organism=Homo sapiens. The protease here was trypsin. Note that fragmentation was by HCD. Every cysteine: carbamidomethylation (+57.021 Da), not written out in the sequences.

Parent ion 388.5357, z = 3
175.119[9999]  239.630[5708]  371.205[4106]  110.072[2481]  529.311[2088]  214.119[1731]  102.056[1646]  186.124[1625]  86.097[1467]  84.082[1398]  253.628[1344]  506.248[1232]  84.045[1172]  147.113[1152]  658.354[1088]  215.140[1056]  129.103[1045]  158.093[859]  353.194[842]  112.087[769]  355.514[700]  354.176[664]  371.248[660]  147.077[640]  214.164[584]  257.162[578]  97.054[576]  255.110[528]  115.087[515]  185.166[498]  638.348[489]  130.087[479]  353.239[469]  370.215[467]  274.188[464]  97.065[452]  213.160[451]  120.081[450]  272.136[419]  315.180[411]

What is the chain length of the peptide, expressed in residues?
The peptide has 10 residues.

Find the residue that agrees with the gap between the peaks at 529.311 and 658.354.
The gap amounts to 129.043; the matching residue is glutamate (E) at residue mass 129.043.

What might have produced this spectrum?
DRPHEGTRPV - very high, 99%

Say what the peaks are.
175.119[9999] [?]  239.630[5708] [?]  371.205[4106] [?]  110.072[2481] [imm(H)]  529.311[2088] [y5+]  214.119[1731] [?]  102.056[1646] [imm(E)]  186.124[1625] [y3++]  86.097[1467] [?]  84.082[1398] [?]  253.628[1344] [b4++]  506.248[1232] [b4+]  84.045[1172] [imm(E-H2O)]  147.113[1152] [?]  658.354[1088] [y6+]  215.140[1056] [y2+]  129.103[1045] [?]  158.093[859] [?]  353.194[842] [?]  112.087[769] [imm(R-NH3)]  355.514[700] [?]  354.176[664] [?]  371.248[660] [?]  147.077[640] [?]  214.164[584] [?]  257.162[578] [?]  97.054[576] [?]  255.110[528] [b2-NH3+]  115.087[515] [?]  185.166[498] [?]  638.348[489] [?]  130.087[479] [?]  353.239[469] [?]  370.215[467] [?]  274.188[464] [?]  97.065[452] [?]  213.160[451] [?]  120.081[450] [?]  272.136[419] [b2+]  315.180[411] [int(GTR)]

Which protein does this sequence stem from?
Coronin-1A (CORO1A, P31146), residues 215 to 224.

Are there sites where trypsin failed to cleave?
Zero.

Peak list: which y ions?
y2, y3, y5 and y6.

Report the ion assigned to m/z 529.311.
The annotation at m/z 529.311 is y5+, which stands for the last 5 residues (GTRPV), charge 1+.